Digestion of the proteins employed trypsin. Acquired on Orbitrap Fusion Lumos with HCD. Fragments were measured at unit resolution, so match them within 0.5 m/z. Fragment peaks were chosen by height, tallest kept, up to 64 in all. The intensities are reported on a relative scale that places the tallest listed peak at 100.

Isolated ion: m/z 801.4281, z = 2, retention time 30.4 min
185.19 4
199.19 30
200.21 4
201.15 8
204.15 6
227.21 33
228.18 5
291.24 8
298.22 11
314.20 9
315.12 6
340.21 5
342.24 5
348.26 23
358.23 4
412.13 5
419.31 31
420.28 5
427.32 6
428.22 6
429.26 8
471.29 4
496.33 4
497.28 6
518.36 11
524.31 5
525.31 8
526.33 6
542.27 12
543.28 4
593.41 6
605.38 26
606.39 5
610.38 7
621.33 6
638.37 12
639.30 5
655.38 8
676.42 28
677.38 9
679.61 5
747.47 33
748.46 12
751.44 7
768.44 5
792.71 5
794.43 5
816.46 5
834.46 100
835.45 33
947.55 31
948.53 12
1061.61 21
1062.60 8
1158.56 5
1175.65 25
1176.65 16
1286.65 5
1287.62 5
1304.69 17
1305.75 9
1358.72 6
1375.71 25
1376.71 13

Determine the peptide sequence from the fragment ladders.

The neutral mass is 1600.842 Da for the 2+ precursor at m/z 801.4281.

Take water plus a proton (19.018) as the start and read the y series from the C-terminus:
y2 204.15: +185.13 = a gap (could be A + N, or G + K/Q, in either order)
y3 291.24: +87.09 = S
y4 348.26: +57.02 = G
y5 419.31: +71.05 = A
y6 518.36: +99.05 = V
y7 605.38: +87.02 = S
y8 676.42: +71.04 = A
y9 747.47: +71.05 = A
y10 834.46: +86.99 = S
y11 947.55: +113.09 = L/I
y12 1061.61: +114.06 = N
y13 1175.65: +114.04 = N
y14 1304.69: +129.04 = E
y15 1375.71: +71.02 = A
The whole peptide (MH+) lies 226.14 above the last y ion, matching a gap (could be E + P, or L/I + L/I, in either order)

b-ion series, N-terminus onward, starting at 1.007 (a proton):
b2 227.21: +226.20 = a gap (could be E + P, or L/I + L/I, in either order)
b3 298.22: +71.01 = A
b4 427.32: +129.10 = E
b6 655.38: +228.06 = a gap (could be D + L/I, or E + V, or M + P, or N + N, in either order)
b7 768.44: +113.06 = L/I

Together the steps give <226.20>AENNLSAASVAGS<185.13>, with each open stretch written as its mass. Any L could be I.

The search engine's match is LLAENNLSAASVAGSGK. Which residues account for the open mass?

Gap 226.20 -> LL (226.168)
Gap 185.13 -> GK (185.116)
The peptide's calculated mass is 1600.842 Da.

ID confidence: almost certain, 99%
Annotation: 199.19 = a2 | 204.15 = y2 | 227.21 = b2 | 291.24 = y3 | 298.22 = b3 | 348.26 = y4 | 419.31 = y5 | 420.28 = y5 M+1 | 427.32 = b4 | 518.36 = y6 | 524.31 = b5-NH3 | 605.38 = y7 | 606.39 = y7 M+1 | 638.37 = b6-NH3 | 639.30 = b6-NH3 M+1 | 655.38 = b6 | 676.42 = y8 | 677.38 = y8 M+1 | 747.47 = y9 | 748.46 = y9 M+1 | 751.44 = b7-NH3 | 768.44 = b7 | 792.71 = parent-H2O(2+) | 816.46 = y10-H2O | 834.46 = y10 | 835.45 = y10 M+1 | 947.55 = y11 | 948.53 = y11 M+1 | 1061.61 = y12 | 1062.60 = y12 M+1 | 1158.56 = y13-NH3 | 1175.65 = y13 | 1176.65 = y13 M+1 | 1286.65 = y14-H2O | 1287.62 = y14-NH3 | 1304.69 = y14 | 1305.75 = y14 M+1 | 1358.72 = y15-NH3 | 1375.71 = y15 | 1376.71 = y15 M+1